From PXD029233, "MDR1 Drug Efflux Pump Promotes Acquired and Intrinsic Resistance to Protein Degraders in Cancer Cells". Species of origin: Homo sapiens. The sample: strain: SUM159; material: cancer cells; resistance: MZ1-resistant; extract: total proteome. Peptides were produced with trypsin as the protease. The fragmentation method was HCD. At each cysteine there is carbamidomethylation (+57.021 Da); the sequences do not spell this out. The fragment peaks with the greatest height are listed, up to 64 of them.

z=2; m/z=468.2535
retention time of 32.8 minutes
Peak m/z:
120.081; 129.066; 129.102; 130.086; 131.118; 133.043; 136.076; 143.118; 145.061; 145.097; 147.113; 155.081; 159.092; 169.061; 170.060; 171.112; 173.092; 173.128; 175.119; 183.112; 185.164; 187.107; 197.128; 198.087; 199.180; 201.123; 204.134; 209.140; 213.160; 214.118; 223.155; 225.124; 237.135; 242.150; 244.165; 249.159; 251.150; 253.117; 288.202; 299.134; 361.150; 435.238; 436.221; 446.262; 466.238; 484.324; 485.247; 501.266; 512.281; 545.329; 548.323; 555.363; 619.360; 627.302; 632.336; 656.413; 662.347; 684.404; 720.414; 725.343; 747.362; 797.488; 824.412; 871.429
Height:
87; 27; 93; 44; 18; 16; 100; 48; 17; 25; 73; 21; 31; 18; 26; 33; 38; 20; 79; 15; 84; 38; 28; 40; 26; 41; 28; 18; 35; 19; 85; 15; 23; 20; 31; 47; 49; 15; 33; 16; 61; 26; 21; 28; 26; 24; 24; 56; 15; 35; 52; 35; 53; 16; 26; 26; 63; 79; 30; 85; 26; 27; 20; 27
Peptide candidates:
1. GSATALM[+15.9949]IR 99%
PTMs: oxidation on M7 | Molecular formula: C38H70N12O13S | Precursor error: +2.0 ppm | Matched intensity: 20% | Bond coverage: 7 of 8 | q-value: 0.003 | Protein match: Small ribosomal subunit protein uS2m (MRPS2, Q9Y399) | Taxon: Homo sapiens | Termini: one end was not made by the enzyme
Explained peaks: 145.061 [b2], 175.119 [y1], 198.087 [b3-H2O], 288.202 [y2], 299.134 [b4-H2O], 435.238 [y3], 484.324 [y4-CH4SO], 501.266 [b6], 548.323 [y4], 555.363 [y5-CH4SO], 619.360 [y5], 656.413 [y6-CH4SO], 720.414 [y6]